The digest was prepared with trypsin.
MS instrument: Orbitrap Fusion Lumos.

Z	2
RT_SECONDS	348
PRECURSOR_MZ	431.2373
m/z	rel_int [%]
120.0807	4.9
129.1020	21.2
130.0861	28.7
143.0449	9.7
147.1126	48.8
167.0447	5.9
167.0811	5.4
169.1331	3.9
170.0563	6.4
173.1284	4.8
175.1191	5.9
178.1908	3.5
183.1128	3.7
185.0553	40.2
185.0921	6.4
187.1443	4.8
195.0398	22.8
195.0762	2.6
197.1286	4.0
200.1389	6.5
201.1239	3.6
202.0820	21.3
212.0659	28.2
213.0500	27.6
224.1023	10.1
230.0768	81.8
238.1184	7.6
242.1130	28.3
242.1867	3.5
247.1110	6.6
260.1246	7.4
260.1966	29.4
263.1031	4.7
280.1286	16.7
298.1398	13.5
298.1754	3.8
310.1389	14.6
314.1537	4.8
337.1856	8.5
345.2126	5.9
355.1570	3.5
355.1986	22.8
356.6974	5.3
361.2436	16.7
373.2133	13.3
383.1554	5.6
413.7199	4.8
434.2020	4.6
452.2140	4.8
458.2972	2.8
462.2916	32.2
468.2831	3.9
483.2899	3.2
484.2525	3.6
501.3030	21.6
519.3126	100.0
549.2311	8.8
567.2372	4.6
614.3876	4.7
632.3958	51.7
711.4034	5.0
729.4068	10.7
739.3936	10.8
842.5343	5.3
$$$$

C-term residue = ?
Lysine, symbol K.

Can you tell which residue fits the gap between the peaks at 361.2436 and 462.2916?
The spacing of 101.0480 matches threonine (T), whose residue mass is 101.0477.

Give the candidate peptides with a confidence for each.
DNLGTTIK (0.99)

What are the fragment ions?
147.1126: y1
260.1966: y2
361.2436: y3
462.2916: y4
519.3126: y5
632.3958: y6
230.0768: b2
129.1020: y1-H2O
130.0861: y1-NH3
242.1867: y2-H2O
501.3030: y5-H2O
614.3876: y6-H2O
729.4068: y7-NH3
212.0659: b2-H2O
213.0500: b2-NH3
383.1554: b4-NH3
202.0820: a2
242.1130: int. GTT-H2O
260.1246: int. GTT